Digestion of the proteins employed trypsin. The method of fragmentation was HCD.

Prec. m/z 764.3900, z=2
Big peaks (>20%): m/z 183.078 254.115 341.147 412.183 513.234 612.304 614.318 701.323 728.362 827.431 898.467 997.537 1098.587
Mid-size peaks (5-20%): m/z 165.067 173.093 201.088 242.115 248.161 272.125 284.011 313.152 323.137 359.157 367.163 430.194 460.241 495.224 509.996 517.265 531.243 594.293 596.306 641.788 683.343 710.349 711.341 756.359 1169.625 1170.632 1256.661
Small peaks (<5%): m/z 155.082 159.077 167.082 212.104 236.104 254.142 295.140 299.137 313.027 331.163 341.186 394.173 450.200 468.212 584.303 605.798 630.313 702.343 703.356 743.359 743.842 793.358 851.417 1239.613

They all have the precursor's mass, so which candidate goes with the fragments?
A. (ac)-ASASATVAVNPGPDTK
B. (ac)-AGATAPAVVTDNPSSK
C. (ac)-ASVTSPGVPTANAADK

A, sequence (ac)-ASASATVAVNPGPDTK. b and y ions that find a matching peak: 17 for A, 1 for B and 1 for C.

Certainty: 0.99
Labelled peaks:
y2: 248.161
y4: 460.241
y5: 517.265
y6: 614.318
y7: 728.362
y8: 827.431
y9: 898.467
y10: 997.537
y11: 1098.587
y12: 1169.625
y13: 1256.661
b2: 201.088
b3: 272.125
b4: 359.157
b5: 430.194
b6: 531.243
b7: 630.313
y6-H2O: 596.306
y7-H2O: 710.349
y7-NH3: 711.341
b2-H2O: 183.078
b3-H2O: 254.115
b4-H2O: 341.147
b5-H2O: 412.183
b6-H2O: 513.234
b7-H2O: 612.304
b8-H2O: 683.343
a2: 173.093
a4: 331.163
internal PG: 155.082
internal SA: 159.077
internal NP: 212.104
internal PGPD: 367.163
internal PGPDT: 468.212
y12 isotope: 1170.632